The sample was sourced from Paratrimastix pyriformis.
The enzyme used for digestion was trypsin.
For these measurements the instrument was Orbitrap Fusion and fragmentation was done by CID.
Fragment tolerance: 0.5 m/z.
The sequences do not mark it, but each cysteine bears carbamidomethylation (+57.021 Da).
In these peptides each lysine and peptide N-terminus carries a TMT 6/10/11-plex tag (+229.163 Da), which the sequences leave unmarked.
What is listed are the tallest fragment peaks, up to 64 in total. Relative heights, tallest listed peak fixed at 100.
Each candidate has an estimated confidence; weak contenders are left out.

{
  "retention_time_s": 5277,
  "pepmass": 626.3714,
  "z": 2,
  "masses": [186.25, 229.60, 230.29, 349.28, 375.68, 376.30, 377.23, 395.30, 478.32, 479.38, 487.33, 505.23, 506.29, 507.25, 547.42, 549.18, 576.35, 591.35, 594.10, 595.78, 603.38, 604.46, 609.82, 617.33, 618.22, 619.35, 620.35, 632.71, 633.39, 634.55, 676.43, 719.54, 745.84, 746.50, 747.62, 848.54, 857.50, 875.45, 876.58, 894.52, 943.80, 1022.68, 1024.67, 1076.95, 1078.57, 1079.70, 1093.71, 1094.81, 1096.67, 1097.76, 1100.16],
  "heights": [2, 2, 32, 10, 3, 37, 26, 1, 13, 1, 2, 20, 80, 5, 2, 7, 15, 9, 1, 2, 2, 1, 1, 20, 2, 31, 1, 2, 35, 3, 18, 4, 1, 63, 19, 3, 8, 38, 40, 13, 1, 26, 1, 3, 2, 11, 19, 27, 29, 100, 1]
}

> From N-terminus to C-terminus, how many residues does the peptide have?
The peptide is 7 residues long.

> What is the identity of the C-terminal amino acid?
Residue: lysine (K).

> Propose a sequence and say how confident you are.
  FELGAEK: 99%

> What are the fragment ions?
[(349.28, "a1"), (376.30, "y1"), (377.23, "b1"), (478.32, "a2"), (505.23, "y2"), (506.29, "b2"), (507.25, "b2 isotope"), (576.35, "y3"), (591.35, "a3"), (617.33, "precursor-H2O 2+"), (619.35, "b3"), (620.35, "b3 isotope"), (633.39, "y4"), (634.55, "y4 isotope"), (676.43, "b4"), (719.54, "a5"), (746.50, "y5"), (747.62, "y5 isotope"), (848.54, "a6"), (857.50, "y6-H2O"), (875.45, "y6"), (876.58, "b6")]

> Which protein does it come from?
Ribosomal protein L36A (PAPYR_417, A0ABQ8UYG6), residues 210 to 216.